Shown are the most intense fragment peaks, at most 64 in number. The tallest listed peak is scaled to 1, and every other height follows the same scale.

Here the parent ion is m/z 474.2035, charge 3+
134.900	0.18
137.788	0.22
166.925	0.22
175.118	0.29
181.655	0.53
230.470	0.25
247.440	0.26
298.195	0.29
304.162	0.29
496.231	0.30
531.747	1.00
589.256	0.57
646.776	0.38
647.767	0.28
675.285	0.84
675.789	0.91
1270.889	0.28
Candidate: AGDDAERSDAEER
Conf.: 99%
Alternatives: -
Mods: none
Chemical formula: C53H85N19O27
Theoretical neutral mass: 1419.5862 Da
Bonds covered: 7 of 12
From protein: Conserved protein (Rv1628c, O06145)
Order not fixed by the main ion series: E6-E11
Identified fragments:
175.12  y1
304.16  y2
496.23  y8++
531.75  y9++
589.26  y10++
646.78  y11++
675.29  y12++
675.79  y12++ iso1

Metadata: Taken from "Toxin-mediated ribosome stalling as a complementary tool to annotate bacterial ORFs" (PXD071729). Species of origin: Mycobacterium tuberculosis H37Rv. Digestion was done with trypsin. MS/MS acquired on Orbitrap Eclipse.